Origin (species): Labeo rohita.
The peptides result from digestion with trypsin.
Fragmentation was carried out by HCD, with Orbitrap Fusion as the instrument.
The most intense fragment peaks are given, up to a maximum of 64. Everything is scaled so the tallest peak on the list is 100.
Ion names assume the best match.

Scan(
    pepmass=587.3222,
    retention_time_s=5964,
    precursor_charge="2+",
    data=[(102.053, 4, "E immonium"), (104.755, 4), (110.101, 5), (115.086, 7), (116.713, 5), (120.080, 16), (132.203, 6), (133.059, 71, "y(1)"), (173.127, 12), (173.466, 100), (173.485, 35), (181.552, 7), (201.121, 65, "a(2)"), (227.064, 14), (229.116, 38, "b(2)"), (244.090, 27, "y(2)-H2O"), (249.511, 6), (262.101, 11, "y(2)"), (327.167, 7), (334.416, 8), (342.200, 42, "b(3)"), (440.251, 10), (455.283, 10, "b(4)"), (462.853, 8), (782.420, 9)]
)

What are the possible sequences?
DILLSGLSLEN, 99%

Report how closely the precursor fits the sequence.
The theoretical value, m/z 587.3217, yields a relative error of +0.8 ppm.

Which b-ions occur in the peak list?
b2, b3 and b4.

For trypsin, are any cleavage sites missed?
None.